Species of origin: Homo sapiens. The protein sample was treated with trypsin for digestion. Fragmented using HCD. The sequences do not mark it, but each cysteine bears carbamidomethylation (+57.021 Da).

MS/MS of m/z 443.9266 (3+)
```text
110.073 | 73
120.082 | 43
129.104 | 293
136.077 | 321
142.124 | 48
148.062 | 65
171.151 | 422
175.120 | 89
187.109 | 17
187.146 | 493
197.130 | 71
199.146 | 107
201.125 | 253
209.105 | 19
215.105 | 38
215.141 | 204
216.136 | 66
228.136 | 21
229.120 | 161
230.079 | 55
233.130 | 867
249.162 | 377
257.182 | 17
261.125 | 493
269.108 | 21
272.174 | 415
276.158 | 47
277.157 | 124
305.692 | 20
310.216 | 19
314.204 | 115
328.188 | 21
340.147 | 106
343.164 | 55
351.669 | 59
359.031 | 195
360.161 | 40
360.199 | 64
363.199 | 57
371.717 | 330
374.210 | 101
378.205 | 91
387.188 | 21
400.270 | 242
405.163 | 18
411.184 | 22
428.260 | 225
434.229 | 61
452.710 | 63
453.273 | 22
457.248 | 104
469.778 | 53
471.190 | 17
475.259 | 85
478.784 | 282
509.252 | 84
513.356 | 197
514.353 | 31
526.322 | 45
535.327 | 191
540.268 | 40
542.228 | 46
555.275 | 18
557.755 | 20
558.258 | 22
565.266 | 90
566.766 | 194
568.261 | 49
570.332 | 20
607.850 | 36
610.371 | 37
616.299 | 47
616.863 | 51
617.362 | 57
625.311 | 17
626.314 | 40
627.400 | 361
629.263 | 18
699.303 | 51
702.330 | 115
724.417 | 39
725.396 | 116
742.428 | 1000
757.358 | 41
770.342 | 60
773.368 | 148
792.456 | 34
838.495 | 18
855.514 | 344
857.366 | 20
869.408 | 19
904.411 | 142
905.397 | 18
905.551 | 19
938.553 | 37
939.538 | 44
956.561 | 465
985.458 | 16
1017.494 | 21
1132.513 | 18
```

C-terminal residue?
It is arginine (R).

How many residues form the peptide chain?
11 amino acid residues.

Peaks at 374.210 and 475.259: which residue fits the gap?
The gap amounts to 101.049; the matching residue is threonine (T) at residue mass 101.048.

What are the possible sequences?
{"PYITIN(+0.98)NLKPR": "very strong"}

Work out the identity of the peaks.
136.077: immonium Y
175.120: y1
187.146: IT-CO internal
197.130: IT-H2O internal
201.125: IN(+0.98)-CO internal
215.141: IT internal
228.136: NL internal
229.120: IN(+0.98) internal
230.079: N(+0.98)N internal
233.130: a2
249.162: YI-CO internal
257.182: y4 2+
261.125: b2
272.174: y2
277.157: YI internal
305.692: y5-NH3 2+
314.204: y5 2+
343.164: IN(+0.98)N internal
371.717: y6 2+
374.210: b3
378.205: YIT internal
400.270: y3
428.260: y7 2+
457.248: b4-H2O
469.778: y8-H2O 2+
475.259: b4
478.784: y8 2+
513.356: y4
526.322: y9-H2O 2+
535.327: y9 2+
570.332: b5-H2O
607.850: y10-H2O 2+
610.371: y5-NH3
616.863: y10 2+
617.362: y10 2+ isotope
627.400: y5
725.396: y6-NH3
742.428: y6
855.514: y7
938.553: y8-H2O
939.538: y8-NH3
956.561: y8

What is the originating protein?
Pregnancy-specific beta-1-glycoprotein 8 (PSG8, Q9UQ74), residues 242 to 252.

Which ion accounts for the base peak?
m/z 742.428: y6, the last 6 residues (NNLKPR), charge 1+.

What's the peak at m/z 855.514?
m/z 855.514 corresponds to y7, i.e. the last 7 residues (INNLKPR), charge 1+.

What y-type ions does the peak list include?
y1, y2, y3, y4, y5, y6, y7, y8, y9 and y10.